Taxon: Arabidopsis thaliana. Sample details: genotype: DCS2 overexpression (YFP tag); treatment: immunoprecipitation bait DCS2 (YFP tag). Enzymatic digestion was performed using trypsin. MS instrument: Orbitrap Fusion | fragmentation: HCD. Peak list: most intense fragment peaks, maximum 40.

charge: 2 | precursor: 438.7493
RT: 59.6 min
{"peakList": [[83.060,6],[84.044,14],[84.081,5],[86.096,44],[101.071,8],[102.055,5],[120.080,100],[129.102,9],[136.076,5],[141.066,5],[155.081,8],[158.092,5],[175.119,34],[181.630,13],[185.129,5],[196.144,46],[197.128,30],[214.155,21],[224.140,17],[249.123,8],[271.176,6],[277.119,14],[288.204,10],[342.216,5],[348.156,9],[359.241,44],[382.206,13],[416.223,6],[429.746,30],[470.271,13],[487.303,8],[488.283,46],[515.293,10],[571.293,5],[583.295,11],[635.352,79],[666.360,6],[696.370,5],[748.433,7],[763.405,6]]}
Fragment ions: y1 175.119, y2 288.204, y3 359.241, y4 488.283, y5 635.352, y6 748.433, y1-17 158.092, y2-17 271.176, y3-17 342.216, y4-18 470.271, b2-18 224.140, b5-18 571.293, a1 101.071, a2 214.155, prec-18^2 429.746, int. AL 185.129, int. FE-28 249.123, int. FE 277.119, int. FEA 348.156, imm E-18 84.044, imm L/I 86.096, imm E 102.055, imm F 120.080
Best candidate: QLFEALR
Probability correct: 0.65
Next best: QLFEAIR - 0.30
Observed mass: 875.484 Da